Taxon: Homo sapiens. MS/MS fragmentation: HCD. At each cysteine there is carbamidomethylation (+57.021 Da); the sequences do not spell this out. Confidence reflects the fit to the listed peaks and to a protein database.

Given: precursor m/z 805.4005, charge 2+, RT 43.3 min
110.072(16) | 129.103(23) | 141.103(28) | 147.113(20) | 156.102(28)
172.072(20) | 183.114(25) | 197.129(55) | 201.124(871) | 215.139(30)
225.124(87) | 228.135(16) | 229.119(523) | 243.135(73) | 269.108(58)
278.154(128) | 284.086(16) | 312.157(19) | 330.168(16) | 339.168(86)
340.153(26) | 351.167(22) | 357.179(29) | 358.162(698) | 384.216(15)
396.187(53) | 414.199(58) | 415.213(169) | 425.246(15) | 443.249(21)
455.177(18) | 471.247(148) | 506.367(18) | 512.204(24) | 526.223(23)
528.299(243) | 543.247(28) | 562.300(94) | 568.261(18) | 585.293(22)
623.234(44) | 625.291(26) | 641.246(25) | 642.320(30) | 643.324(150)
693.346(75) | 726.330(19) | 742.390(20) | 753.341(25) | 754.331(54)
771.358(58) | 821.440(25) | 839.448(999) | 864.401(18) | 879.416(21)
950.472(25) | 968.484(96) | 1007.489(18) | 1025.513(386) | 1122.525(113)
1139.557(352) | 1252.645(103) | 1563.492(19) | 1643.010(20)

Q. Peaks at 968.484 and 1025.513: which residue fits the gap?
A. Gap 57.029: glycine (G), residue mass 57.021.

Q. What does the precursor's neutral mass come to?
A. 1608.786 Da, which is the difference m/z − 1.00728 multiplied by 2.

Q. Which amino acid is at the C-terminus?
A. Residue: lysine (K).

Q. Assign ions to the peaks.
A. y(1) +K = 147.113, y(2) +M = 278.154, y(3) +H = 415.213, y(4) +L = 528.299, y(5) +D = 643.324, y(6) +V = 742.390, y(7) +P = 839.448, y(8) +E = 968.484, y(9) +G = 1025.513, y(10) +N = 1139.557, y(11) +L = 1252.645, b(2) +DI = 229.119, b(3) +E = 358.162, b(4) +L = 471.247, b(5) +N = 585.293, b(7) +GE = 771.358, y(1)-H2O = 129.103, y(7)-H2O = 821.440, y(8)-H2O = 950.472, y(10)-NH3 = 1122.525, b(3)-H2O = 340.153, b(5)-NH3 = 568.261, b(6)-NH3 = 625.291, b(7)-H2O = 753.341, b(7)-NH3 = 754.331, a(2) = 201.124, a(3) = 330.168, a(4) = 443.249, internal NG = 172.072, internal PV = 197.129, internal IE-CO = 215.139, internal IE-H2O = 225.124, internal LN = 228.135, internal IE = 243.135, internal HM = 269.108, internal PVD = 312.157, internal ELN-H2O = 339.168, internal ELN = 357.179, internal ELNG = 414.199, internal PVDLH = 562.300, internal PVDLHM = 693.346, immonium H = 110.072

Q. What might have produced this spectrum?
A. {"DIELNGEPVDLHMK": "almost certain"}

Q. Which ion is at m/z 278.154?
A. The peak at m/z 278.154 comes from y(2), that is, the last 2 residues (MK), charge 1+.

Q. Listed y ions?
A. y1, y2, y3, y4, y5, y6, y7, y8, y9, y10 and y11.

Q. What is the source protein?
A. Phosphatidate phosphatase LPIN3 (LPIN3, Q9BQK8), residues 66 to 79.